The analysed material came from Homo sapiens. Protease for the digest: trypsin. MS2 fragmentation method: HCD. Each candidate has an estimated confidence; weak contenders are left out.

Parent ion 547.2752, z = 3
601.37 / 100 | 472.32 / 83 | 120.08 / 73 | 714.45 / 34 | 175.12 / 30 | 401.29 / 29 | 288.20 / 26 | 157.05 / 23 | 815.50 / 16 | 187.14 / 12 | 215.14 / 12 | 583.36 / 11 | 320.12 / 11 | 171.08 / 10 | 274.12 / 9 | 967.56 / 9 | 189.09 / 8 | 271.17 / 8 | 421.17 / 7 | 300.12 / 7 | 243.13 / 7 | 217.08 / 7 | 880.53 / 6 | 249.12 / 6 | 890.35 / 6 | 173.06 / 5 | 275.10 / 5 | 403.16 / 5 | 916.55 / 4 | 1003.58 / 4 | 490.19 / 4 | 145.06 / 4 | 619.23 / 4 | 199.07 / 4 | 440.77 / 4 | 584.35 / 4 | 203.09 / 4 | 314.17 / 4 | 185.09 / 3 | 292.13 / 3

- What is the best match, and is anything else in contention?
  1. DGFTSESTTLEALLR (confidence 0.99)

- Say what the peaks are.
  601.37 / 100 y5 | 472.32 / 83 y4 | 120.08 / 73 immonium F | 714.45 / 34 y6 | 175.12 / 30 y1 | 401.29 / 29 y3 | 288.20 / 26 y2 | 157.05 / 23 ? | 815.50 / 16 y7 | 187.14 / 12 TL-CO internal | 215.14 / 12 TL internal | 583.36 / 11 y5-H2O | 320.12 / 11 b3 | 171.08 / 10 TS-H2O internal | 274.12 / 9 ? | 967.56 / 9 ? | 189.09 / 8 TS internal | 271.17 / 8 y2-NH3 | 421.17 / 7 b4 | 300.12 / 7 ? | 243.13 / 7 LE internal | 217.08 / 7 SE internal | 880.53 / 6 ? | 249.12 / 6 FT internal | 890.35 / 6 ? | 173.06 / 5 b2 | 275.10 / 5 ? | 403.16 / 5 b4-H2O | 916.55 / 4 y8 | 1003.58 / 4 y9 | 490.19 / 4 b5-H2O | 145.06 / 4 a2 | 619.23 / 4 b6-H2O | 199.07 / 4 SE-H2O internal | 440.77 / 4 ? | 584.35 / 4 ? | 203.09 / 4 ? | 314.17 / 4 LEA internal | 185.09 / 3 ? | 292.13 / 3 a3

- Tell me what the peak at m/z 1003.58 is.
  m/z 1003.58 represents y9, namely the last 9 residues (STTLEALLR), charge 1+.

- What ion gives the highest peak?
  The peak at m/z 601.37 is y5: the last 5 residues (EALLR), charge 1+.